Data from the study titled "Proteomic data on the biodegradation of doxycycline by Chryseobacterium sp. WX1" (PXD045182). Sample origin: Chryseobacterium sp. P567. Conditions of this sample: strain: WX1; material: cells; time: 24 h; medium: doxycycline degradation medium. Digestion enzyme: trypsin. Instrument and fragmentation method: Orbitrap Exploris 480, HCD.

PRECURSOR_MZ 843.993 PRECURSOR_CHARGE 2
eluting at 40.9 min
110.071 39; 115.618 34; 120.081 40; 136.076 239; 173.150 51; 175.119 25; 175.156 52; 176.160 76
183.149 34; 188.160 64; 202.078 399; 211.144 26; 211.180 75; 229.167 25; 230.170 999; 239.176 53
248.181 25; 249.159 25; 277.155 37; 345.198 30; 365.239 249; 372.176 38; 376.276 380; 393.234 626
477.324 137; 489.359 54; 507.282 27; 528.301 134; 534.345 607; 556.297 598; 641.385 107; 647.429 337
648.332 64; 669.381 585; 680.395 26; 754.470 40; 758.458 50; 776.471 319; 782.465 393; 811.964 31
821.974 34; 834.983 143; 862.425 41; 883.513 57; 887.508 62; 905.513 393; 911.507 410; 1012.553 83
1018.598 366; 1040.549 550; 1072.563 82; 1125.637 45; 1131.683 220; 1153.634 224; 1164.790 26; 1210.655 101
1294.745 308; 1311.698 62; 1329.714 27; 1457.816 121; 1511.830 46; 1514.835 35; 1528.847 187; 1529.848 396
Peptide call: (+229.16)-YYLLEEIGTK(+229.16) [confident]
Calculated mass: 1685.9646 Da | Backbone bonds with an ion: 9 of 9 | Measured neutral mass: 1685.971 Da | Residues the ladder does not order: none
Peaks accounted for: y1 at 376.276 | y2 at 477.324 | y3 at 534.345 | y4 at 647.429 | y5 at 776.471 | y6 at 905.513 | y7 at 1018.598 | y8 at 1131.683 | y9 at 1294.745 | b1 at 393.234 | b2 at 556.297 | b3 at 669.381 | b4 at 782.465 | b5 at 911.507 | b6 at 1040.549 | b7 at 1153.634 | b8 at 1210.655 | b9 at 1311.698 | y5-H2O at 758.458 | y6-H2O at 887.508 | a1 at 365.239 | a2 at 528.301 | a3 at 641.385 | a4 at 754.470 | a5 at 883.513 | a6 at 1012.553 | a7 at 1125.637 | precursor-H2O^2 at 834.983 | internal YL-CO at 249.159 | internal YL at 277.155 | internal LEE at 372.176 | imm. Y at 136.076 | cleaved tag at 230.170